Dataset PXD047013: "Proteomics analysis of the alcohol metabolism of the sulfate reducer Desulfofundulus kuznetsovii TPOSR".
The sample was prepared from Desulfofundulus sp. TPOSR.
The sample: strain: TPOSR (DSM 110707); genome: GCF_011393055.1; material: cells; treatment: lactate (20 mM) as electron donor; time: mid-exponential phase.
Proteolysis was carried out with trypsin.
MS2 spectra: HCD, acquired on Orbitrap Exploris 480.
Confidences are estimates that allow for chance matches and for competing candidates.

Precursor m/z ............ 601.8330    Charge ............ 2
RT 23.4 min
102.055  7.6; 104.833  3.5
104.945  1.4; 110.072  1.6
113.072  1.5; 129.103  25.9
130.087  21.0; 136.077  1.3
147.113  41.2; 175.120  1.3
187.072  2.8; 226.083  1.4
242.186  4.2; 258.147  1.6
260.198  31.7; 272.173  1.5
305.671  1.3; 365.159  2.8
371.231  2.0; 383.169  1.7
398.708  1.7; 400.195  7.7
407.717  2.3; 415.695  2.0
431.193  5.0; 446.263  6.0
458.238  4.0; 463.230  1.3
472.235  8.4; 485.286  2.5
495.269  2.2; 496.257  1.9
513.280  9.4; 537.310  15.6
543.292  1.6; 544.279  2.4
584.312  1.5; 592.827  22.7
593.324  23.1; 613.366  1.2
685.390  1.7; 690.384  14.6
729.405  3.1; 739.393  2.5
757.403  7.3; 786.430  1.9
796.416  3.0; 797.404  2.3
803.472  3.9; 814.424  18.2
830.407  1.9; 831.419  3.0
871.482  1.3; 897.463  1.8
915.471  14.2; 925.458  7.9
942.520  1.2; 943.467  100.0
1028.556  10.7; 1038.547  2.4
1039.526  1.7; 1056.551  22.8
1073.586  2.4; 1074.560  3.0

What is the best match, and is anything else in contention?
ENRLPFGEIK (high, 99%)

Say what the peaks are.
943.47 (b8); 147.11 (y1); 260.20 (y2); 129.10 (y1-H2O); 593.32 (prec-H2O^2+ 13C); 1056.55 (b9); 592.83 (prec-H2O^2+); 130.09 (y1-NH3); 814.42 (b7); 537.31 (y9^2+); 690.38 (y6); 915.47 (a8); 1028.56 (a9); 513.28 (b4); 472.24 (b8^2+); 925.46 (b8-H2O); 400.20 (b3); 102.06 (a1); 757.40 (b6); 446.26 (y4); 431.19 (int(PFGE)); 242.19 (y2-H2O); 803.47 (y7); 729.41 (a6); 796.42 (b7-H2O); 187.07 (int(GE)); 485.29 (a4); 739.39 (b6-H2O); 1038.55 (b9-H2O); 544.28 (int(PFGEI)); 407.72 (b7^2+); 797.40 (b7-NH3); 495.27 (b4-H2O); 371.23 (y3-H2O); 496.26 (b4-NH3); 786.43 (a7); 398.71 (b7-H2O^2+); 383.17 (b3-NH3); 1039.53 (b9-NH3); 226.08 (b2-H2O); 305.67 (b5^2+); 463.23 (b8-H2O^2+)

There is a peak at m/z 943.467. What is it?
The ion observed at m/z 943.467 is b8. It represents the first 8 residues (ENRLPFGE), charge 1+.

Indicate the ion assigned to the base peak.
Peak m/z 943.467 -> b8: the first 8 residues (ENRLPFGE), charge 1+.

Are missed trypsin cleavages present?
Missed sites: 1, after R3.

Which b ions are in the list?
b3, b4, b5, b6, b7, b8 and b9.